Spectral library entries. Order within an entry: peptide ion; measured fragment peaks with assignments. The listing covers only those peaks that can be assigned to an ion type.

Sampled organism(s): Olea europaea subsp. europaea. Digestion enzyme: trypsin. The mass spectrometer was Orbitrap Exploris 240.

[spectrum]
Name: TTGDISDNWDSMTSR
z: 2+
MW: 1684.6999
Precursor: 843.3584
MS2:
159.077  5 TG internal
159.093  5 imm. W
175.106  22 a(2)
185.092  11 b(2)-H2O
201.125  4 IS internal
203.103  29 b(2)
242.113  9 b(3)-H2O
260.125  4 b(3)
262.148  5 y(2)
274.103  13 TGD internal
357.140  8 b(4)-H2O
363.197  7 y(3)
375.152  34 b(4)
470.222  4 b(5)-H2O
581.268  31 y(5)
696.296  26 y(6)
882.369  19 y(7)
996.421  24 y(8)
1094.423  6 y(9)-NH3
1111.445  26 y(9)
1180.457  6 y(10)-H2O
1181.469  7 y(10)-NH3
1198.480  100 y(10)
1311.547  18 y(11)
1426.577  6 y(12)
1483.608  31 y(13)
P(correct): 99%

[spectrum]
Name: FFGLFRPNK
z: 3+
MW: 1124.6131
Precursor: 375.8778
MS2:
120.081  100 imm. F
129.102  3 y(1)-H2O
130.086  2 y(1)-NH3
143.118  12 GL-CO internal
147.113  1 y(1)
171.113  1 GL internal
177.102  2 FG-CO internal
205.097  3 FG internal
267.148  7 a(2)
304.175  2 FR internal
331.194  1 y(5)(2+)
358.208  2 y(3)
416.246  5 y(7)(2+)
474.283  2 GLFR internal
514.312  2 y(4)
644.353  4 y(5)-NH3
661.377  10 y(5)
774.463  2 y(6)
831.483  6 y(7)
P(correct): 99%

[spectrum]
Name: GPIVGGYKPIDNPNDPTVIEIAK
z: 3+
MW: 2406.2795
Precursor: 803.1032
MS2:
127.087  35 a(2)
129.102  49 y(1)-H2O
136.076  24 imm. Y
147.113  8 y(1)
155.081  100 b(2)
212.103  9 NP internal
218.149  11 y(2)
240.171  21 a(3)
268.164  53 b(3)
326.172  9 PID internal
327.130  18 DNP internal
339.238  20 KPI internal
460.274  11 y(4)
573.363  10 y(5)
598.824  9 y(11)(2+)
672.430  10 y(6)
870.536  35 y(8)
985.549  15 y(9)
1099.594  10 y(10)
1196.649  20 y(11)
1211.639  15 b(12)
1635.863  25 y(15)
P(correct): 99%

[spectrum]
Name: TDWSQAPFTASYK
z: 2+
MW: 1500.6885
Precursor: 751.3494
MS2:
120.081  11 imm. F
129.103  10 y(1)-H2O
130.086  7 y(1)-NH3
136.076  15 imm. Y
159.091  100 imm. W
189.087  6 a(2)
216.099  6 SQ internal
217.084  8 b(2)
310.177  7 y(2)
346.174  8 PFT internal
397.210  11 y(3)
403.161  11 b(3)
468.246  11 y(4)
569.298  11 y(5)
813.414  55 y(7)
884.443  30 y(8)
995.487  11 y(9)-NH3
1099.539  24 y(10)
P(correct): 99%

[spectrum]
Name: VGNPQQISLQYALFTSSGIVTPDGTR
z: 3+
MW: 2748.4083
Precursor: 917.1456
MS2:
120.081  100 imm. F
136.075  88 imm. Y
226.119  19 PQ internal
333.188  72 y(3)
545.272  40 y(5)
624.309  18 b(6)
646.317  50 y(6)
737.388  35 b(7)
745.380  72 y(7)
858.462  25 y(8)
915.490  50 y(9)
1002.530  41 y(10)
1065.571  40 b(10)
1089.549  46 y(11)
1190.604  41 y(12)
1337.682  22 y(13)
P(correct): 99%

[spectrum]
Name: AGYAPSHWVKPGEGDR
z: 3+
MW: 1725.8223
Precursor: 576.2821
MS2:
129.066  9 b(2)
136.076  100 imm. Y
175.118  33 y(1)
292.128  27 b(3)
315.646  17 y(6)(2+)
322.151  7 PSH internal
522.260  6 y(9)(2+)
590.801  9 y(10)(2+)
630.287  35 y(6)
634.308  10 y(11)(2+)
682.834  32 y(12)(2+)
709.346  7 y(13)-H2O(2+)
718.357  17 y(13)(2+)
758.377  19 y(7)
857.447  18 y(8)
1043.529  20 y(9)
1267.616  6 y(11)
P(correct): 99%